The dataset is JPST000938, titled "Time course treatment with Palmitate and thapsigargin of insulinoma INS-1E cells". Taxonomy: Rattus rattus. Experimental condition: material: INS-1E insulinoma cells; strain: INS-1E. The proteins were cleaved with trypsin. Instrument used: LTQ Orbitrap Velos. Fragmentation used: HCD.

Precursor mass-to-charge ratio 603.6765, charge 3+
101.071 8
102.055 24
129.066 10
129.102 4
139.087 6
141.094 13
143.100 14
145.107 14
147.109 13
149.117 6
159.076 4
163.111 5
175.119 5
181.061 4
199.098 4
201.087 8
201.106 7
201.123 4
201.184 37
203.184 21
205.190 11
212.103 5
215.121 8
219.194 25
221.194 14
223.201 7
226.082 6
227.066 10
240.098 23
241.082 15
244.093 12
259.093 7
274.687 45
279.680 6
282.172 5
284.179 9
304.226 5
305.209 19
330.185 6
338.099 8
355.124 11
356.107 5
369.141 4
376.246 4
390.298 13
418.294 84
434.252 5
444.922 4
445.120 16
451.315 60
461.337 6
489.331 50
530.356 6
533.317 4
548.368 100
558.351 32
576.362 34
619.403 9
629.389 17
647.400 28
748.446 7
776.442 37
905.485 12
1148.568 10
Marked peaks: 451.315 is y1 +K(itraq8); 548.368 is y2 +P; 274.687 is y2²⁺; 418.294 is b1 +(itraq8)-L; 489.331 is b2 +A; 576.362 is b3 +S; 647.400 is b4 +A; 776.442 is b5 +E; 905.485 is b6 +E; 1148.568 is b8 +QD; 530.356 is y2-H2O; 558.351 is b3-H2O; 629.389 is b4-H2O; 390.298 is a1; 461.337 is a2; 619.403 is a4; 748.446 is a5; 159.076 is AS internal; 201.087 is AE internal; 241.082 is EE-H2O internal; 244.093 is QD internal; 259.093 is EE internal; 101.071 is immonium Q; 102.055 is immonium E; 305.209 is intact tag
Candidate sequences: {"(itraq8)-LASAEEQDLPK(itraq8)": "99%"}
Mods: an iTRAQ 8-plex tag on the N-terminus and an iTRAQ 8-plex tag on K11; Molecular formula: C65[13C]14H133N19[15N]2O26; Calculated monoisotopic mass: 1808.0141 Da; Matched intensity: 64%; Bonds covered: 9 of 10; Source protein: Phosphoacetylglucosamine mutase (Pgm3, A6I1U8); Protein positions: 94-104; Precursor neutral mass: 1808.008 Da; Residues the ladder does not order: Q7-D8